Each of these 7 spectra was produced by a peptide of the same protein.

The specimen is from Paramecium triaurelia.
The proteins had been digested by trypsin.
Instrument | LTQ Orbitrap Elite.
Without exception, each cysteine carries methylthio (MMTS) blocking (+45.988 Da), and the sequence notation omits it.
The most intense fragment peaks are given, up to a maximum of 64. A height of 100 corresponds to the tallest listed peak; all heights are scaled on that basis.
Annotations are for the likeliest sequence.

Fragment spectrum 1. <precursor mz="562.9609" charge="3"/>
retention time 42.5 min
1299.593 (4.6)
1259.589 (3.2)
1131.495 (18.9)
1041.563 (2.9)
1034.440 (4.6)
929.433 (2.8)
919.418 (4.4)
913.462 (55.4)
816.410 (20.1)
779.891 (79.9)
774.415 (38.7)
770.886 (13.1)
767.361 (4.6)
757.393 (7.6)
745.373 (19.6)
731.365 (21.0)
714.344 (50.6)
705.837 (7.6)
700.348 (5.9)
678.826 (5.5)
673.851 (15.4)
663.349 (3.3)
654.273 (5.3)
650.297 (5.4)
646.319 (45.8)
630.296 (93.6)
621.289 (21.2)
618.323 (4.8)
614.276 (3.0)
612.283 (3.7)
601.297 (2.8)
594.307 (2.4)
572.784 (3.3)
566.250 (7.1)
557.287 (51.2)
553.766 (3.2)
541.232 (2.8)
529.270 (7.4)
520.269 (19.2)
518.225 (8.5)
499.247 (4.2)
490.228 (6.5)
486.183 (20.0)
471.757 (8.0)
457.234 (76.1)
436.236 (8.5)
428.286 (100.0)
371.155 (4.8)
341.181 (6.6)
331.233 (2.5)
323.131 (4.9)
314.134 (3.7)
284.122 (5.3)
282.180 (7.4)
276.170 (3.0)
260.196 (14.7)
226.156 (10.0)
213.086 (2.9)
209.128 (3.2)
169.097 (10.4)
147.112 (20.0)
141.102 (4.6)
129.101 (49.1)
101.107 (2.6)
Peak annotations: {"147.112": "y1 +K", "260.196": "y2 +I", "331.233": "y3 +A", "428.286": "y4 +P", "745.373": "y7 +DSD", "816.410": "y8 +A", "913.462": "y9 +P", "457.234": "y9^2", "1041.563": "y10 +K", "673.851": "y13^2 +TGF", "731.365": "y14^2 +D", "779.891": "y15^2 +P", "226.156": "b2 +KP", "341.181": "b3 +D", "499.247": "b5 +TG", "646.319": "b6 +F", "774.415": "b7 +K", "436.236": "b8^2 +P", "471.757": "b9^2 +A", "529.270": "b10^2 +D", "572.784": "b11^2 +S", "1259.589": "b12 +D", "630.296": "b12^2", "678.826": "b13^2 +P", "714.344": "b14^2 +A", "770.886": "b15^2 +I", "129.101": "y1-H2O", "209.128": "b2-NH3", "757.393": "b7-NH3", "520.269": "b10-H2O^2", "621.289": "b12-H2O^2", "705.837": "b14-NH3^2", "101.107": "a1", "618.323": "a6", "557.287": "precursor-NH3^3", "141.102": "internal-PA-CO", "169.097": "internal-PA", "213.086": "internal-PD", "276.170": "internal-FK", "282.180": "internal-PAI", "284.122": "internal-PAD", "314.134": "internal-PDT", "371.155": "internal-PDTG", "486.183": "internal-PADSD", "518.225": "internal-PDTGF"}
Candidates:
- KPDTGFKPADSDPAIK (high)

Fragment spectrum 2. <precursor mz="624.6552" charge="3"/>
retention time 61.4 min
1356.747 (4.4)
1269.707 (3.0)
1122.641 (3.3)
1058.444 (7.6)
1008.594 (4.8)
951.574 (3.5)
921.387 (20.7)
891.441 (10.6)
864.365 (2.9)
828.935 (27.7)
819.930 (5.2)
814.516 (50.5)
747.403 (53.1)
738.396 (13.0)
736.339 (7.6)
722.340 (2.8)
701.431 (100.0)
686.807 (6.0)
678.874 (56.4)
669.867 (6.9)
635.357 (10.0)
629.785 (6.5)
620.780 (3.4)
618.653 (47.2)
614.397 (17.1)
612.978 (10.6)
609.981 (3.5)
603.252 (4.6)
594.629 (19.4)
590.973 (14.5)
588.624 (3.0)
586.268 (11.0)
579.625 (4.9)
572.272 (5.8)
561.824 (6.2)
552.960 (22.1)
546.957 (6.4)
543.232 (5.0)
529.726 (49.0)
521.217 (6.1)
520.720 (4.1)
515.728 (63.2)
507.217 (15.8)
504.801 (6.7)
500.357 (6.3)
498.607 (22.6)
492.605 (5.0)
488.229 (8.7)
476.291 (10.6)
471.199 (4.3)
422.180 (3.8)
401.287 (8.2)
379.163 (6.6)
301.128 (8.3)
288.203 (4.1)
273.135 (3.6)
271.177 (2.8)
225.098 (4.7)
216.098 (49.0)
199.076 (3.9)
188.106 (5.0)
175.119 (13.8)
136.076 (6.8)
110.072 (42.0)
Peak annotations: {"175.119": "y1 +R", "288.203": "y2 +L", "401.287": "y3 +I", "500.357": "y4 +V", "614.397": "y5 +N", "701.431": "y6 +S", "814.516": "y7 +I", "951.574": "y8 +H", "476.291": "y8^2", "1008.594": "y9 +G", "504.801": "y9^2", "1122.641": "y10 +N", "561.824": "y10^2", "1269.707": "y11 +F", "635.357": "y11^2", "1356.747": "y12 +S", "678.874": "y12^2", "747.403": "y13^2 +H", "498.607": "y13^3", "828.935": "y14^2 +Y", "552.960": "y14^3", "590.973": "y15^3 +N", "216.098": "b2 +TN", "379.163": "b3 +Y", "603.252": "b5 +HS", "864.365": "b7 +FN", "921.387": "b8 +G", "1058.444": "b9 +H", "529.726": "b9^2", "586.268": "b10^2 +I", "629.785": "b11^2 +S", "686.807": "b12^2 +N", "736.339": "b13^2 +V", "271.177": "y2-NH3", "669.867": "y12-H2O^2", "738.396": "y13-H2O^2", "819.930": "y14-H2O^2", "520.720": "b9-H2O^2", "521.217": "b9-NH3^2", "620.780": "b11-H2O^2", "188.106": "a2", "618.653": "precursor-H2O^3", "225.098": "internal-HS", "273.135": "internal-YH-CO", "301.128": "internal-YH", "110.072": "H immonium", "136.076": "Y immonium"}
Candidates:
- TNYHSFNGHISNVILR (high)

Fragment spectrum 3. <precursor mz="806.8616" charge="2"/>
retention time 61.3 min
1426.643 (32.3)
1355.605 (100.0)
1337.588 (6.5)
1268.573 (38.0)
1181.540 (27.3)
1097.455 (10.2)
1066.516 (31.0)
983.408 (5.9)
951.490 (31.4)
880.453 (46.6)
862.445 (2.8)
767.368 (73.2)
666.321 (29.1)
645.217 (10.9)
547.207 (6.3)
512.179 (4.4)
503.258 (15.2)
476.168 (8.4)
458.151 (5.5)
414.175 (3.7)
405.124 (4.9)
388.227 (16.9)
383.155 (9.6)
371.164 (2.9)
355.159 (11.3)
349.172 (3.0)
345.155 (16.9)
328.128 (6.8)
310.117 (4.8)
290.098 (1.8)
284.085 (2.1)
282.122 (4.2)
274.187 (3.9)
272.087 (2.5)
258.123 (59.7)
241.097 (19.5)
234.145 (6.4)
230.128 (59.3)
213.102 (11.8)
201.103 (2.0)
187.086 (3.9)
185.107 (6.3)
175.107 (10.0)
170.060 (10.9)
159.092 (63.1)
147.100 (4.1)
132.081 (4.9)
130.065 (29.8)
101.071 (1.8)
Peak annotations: {"274.187": "y2 +VR", "388.227": "y3 +N", "503.258": "y4 +D", "666.321": "y5 +Y", "767.368": "y6 +T", "880.453": "y7 +L", "951.490": "y8 +A", "1066.516": "y9 +D", "1181.540": "y10 +D", "1268.573": "y11 +S", "1355.605": "y12 +S", "1426.643": "y13 +A", "258.123": "b2 +WA", "345.155": "b3 +S", "862.445": "y7-H2O", "1337.588": "y12-H2O", "414.175": "b4-H2O", "230.128": "a2", "272.087": "internal-SSD-H2O", "290.098": "internal-SSD", "405.124": "internal-SSDD", "159.092": "W immonium"}
Candidates:
- WASSDDALTYDNVR (fairly high)

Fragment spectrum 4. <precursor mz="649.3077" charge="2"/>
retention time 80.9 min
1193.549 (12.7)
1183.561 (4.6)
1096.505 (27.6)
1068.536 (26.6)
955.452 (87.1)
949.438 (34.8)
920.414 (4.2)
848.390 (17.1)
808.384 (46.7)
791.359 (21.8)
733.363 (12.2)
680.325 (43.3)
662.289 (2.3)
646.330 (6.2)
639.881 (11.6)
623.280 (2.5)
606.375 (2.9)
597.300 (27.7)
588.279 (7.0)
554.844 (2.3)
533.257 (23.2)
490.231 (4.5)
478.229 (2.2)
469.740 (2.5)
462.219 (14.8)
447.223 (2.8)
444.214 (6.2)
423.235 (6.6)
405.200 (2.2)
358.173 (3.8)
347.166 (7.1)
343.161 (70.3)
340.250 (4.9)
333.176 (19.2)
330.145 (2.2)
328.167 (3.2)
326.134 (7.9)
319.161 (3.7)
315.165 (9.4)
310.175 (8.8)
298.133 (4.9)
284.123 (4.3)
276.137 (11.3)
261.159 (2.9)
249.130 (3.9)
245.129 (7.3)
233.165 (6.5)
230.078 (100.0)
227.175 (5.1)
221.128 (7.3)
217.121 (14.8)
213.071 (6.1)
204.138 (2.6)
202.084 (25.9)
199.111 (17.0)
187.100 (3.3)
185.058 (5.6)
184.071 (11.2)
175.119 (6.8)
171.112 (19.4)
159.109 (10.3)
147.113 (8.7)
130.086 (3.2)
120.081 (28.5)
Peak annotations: {"147.113": "y1 +K", "333.176": "y3 +GE", "462.219": "y4 +E", "533.257": "y5 +A", "680.325": "y6 +F", "808.384": "y7 +Q", "955.452": "y8 +F", "478.229": "y8^2", "1068.536": "y9 +L", "1183.561": "y10 +D", "230.078": "b2 +ND", "343.161": "b3 +L", "490.231": "b4 +F", "130.086": "y1-NH3", "791.359": "y7-NH3", "326.134": "b3-NH3", "202.084": "a2", "315.165": "a3", "233.165": "internal-LF-CO", "261.159": "internal-LF", "120.081": "F immonium"}
Candidates:
- NDLFQFAEGEK (high)

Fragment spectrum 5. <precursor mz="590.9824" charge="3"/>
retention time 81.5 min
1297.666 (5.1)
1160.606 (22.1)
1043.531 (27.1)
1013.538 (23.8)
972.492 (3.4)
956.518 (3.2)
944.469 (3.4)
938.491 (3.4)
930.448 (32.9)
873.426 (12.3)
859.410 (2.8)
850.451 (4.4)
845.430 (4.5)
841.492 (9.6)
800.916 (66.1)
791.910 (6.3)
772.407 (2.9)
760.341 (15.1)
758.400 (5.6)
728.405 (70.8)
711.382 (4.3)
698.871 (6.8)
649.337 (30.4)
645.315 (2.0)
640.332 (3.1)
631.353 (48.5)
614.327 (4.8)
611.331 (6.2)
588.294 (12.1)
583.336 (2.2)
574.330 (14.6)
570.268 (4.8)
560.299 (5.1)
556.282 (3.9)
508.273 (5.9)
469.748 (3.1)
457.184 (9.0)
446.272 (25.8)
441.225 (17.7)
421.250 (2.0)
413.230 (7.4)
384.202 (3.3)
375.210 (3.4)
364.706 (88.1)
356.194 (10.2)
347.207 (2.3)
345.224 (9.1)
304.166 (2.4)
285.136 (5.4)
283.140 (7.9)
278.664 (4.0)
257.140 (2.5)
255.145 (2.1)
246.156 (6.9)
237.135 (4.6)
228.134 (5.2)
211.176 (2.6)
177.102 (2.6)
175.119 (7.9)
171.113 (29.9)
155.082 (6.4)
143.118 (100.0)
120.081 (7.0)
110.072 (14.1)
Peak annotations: {"175.119": "y1 +R", "246.156": "y2 +A", "345.224": "y3 +V", "446.272": "y4 +T", "574.330": "y5 +Q", "631.353": "y6 +G", "728.405": "y7 +P", "364.706": "y7^2", "841.492": "y8 +L", "421.250": "y8^2", "956.518": "y9 +D", "1013.538": "y10 +G", "1160.606": "y11 +F", "1297.666": "y12 +H", "649.337": "y12^2", "698.871": "y13^2 +V", "772.407": "y14^2 +F", "800.916": "y15^2 +G", "850.451": "y16^2 +V", "171.113": "b2 +AV", "228.134": "b3 +G", "611.331": "b6 +FVH", "758.400": "b7 +F", "930.448": "b9 +GD", "1043.531": "b10 +L", "278.664": "y5-H2O^2", "614.327": "y6-NH3", "711.382": "y7-NH3", "356.194": "y7-NH3^2", "640.332": "y12-H2O^2", "791.910": "y15-H2O^2", "143.118": "a2", "583.336": "a6", "155.082": "internal-PG", "237.135": "internal-VH", "257.140": "internal-HF-CO", "283.140": "internal-PGQ", "285.136": "internal-HF", "304.166": "internal-VGF", "384.202": "internal-FVH", "441.225": "internal-GFVH", "457.184": "internal-HFGD", "110.072": "H immonium", "120.081": "F immonium"}
Candidates:
- AVGFVHFGDLPGQTVAR (high)

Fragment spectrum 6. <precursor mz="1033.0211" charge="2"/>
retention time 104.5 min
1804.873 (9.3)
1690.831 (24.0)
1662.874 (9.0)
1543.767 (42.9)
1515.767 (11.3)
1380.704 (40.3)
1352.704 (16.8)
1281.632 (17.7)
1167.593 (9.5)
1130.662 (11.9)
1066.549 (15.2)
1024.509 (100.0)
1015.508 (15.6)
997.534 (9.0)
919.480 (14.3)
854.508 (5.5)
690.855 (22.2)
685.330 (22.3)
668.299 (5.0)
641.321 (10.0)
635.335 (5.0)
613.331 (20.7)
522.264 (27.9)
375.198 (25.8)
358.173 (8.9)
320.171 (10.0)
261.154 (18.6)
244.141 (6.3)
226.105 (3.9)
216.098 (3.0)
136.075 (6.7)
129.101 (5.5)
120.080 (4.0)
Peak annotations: {"261.154": "y2 +NK", "375.198": "y3 +N", "522.264": "y4 +F", "685.330": "y5 +Y", "320.171": "b2 +RY", "635.335": "b5 +PAF", "919.480": "b8 +NGL", "1066.549": "b9 +F", "1167.593": "b10 +T", "1281.632": "b11 +N", "641.321": "b11^2", "1380.704": "b12 +V", "690.855": "b12^2", "1543.767": "b13 +Y", "1690.831": "b14 +F", "1804.873": "b15 +N", "129.101": "y1-H2O", "358.173": "y3-NH3", "668.299": "y5-NH3", "1352.704": "a12", "1515.767": "a13", "1024.509": "precursor-NH3^2", "216.098": "internal-TN", "120.080": "F immonium", "136.075": "Y immonium"}
Candidates:
- RYPAFNGLFTNVYFNNK (high)

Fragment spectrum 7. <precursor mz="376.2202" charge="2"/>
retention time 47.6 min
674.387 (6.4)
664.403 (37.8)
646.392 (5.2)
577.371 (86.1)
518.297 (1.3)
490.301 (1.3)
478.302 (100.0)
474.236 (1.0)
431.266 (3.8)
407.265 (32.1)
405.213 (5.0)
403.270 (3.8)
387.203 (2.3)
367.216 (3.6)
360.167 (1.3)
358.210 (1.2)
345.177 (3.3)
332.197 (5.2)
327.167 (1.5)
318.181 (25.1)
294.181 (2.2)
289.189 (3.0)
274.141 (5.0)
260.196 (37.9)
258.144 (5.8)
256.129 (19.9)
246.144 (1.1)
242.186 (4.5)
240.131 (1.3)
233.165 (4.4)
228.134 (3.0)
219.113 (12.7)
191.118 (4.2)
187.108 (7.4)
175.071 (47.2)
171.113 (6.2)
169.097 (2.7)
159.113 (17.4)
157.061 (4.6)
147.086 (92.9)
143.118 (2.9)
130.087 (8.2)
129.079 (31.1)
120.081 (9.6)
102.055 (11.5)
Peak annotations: {"260.196": "y2 +IK", "407.265": "y3 +F", "478.302": "y4 +A", "577.371": "y5 +V", "289.189": "y5^2", "664.403": "y6 +S", "175.071": "b2 +SS", "274.141": "b3 +V", "345.177": "b4 +A", "130.087": "y1-NH3", "242.186": "y2-H2O", "646.392": "y6-H2O", "157.061": "b2-H2O", "256.129": "b3-H2O", "327.167": "b4-H2O", "474.236": "b5-H2O", "246.144": "a3", "367.216": "precursor-H2O^2", "143.118": "internal-VA-CO", "159.113": "internal-SV-CO", "169.097": "internal-SV-H2O", "171.113": "internal-VA", "187.108": "internal-SV", "191.118": "internal-AF-CO", "219.113": "internal-AF", "258.144": "internal-SVA", "318.181": "internal-VAF", "332.197": "internal-AFI", "405.213": "internal-SVAF", "431.266": "internal-VAFI", "120.081": "F immonium"}
Candidates:
- SSVAFIK (high)

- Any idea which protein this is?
  Uncharacterized protein (POCTA_138.1.T0090058, A0A8S1SCR8, Paramecium octaurelia).